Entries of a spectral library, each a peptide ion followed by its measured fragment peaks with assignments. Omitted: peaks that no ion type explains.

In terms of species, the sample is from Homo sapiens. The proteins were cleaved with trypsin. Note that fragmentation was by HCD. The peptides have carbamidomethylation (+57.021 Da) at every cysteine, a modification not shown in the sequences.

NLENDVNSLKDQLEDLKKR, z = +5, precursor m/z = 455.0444
<pre>
1144.622; 8 "y9+"
901.547; 11 "y7+"
788.461; 29 "y6+"
736.929; 16 "y12++"
693.407; 19 "y11++"
659.418; 33 "y5+"
636.865; 52 "y10++"
586.245; 83 "b5+"
572.818; 38 "y9++"
569.217; 14 "b5-NH3+"
544.392; 21 "y4+"
529.632; 100 "y13+++"
506.793; 10 "y8-NH3++"
491.618; 50 "y12+++"
472.206; 9 "internal LEND"
471.217; 12 "b4+"
462.608; 12 "y11+++"
451.275; 9 "y7++"
431.308; 24 "y3+"
424.913; 14 "y10+++"
394.734; 12 "y6++"
385.729; 12 "y6-H2O++"
359.119; 25 "internal END"
357.176; 24 "b3+"
341.108; 21 "internal END-H2O"
330.213; 16 "y5++"
303.213; 21 "y2+"
272.699; 47 "y4++"
244.092; 16 "internal EN"
242.186; 9 "internal LK"
228.134; 46 "b2+"
226.082; 14 "internal EN-H2O"
211.108; 9 "b2-NH3+"
202.082; 15 "internal NS"
201.123; 12 "internal SL"
200.139; 56 "a2+"
183.113; 13 "internal SL-H2O"
175.119; 31 "y1+"
174.087; 13 "internal NS-CO"
173.128; 44 "internal SL-CO"
102.055; 16 "imm(E)"
</pre>
Confidence: almost certain, 99%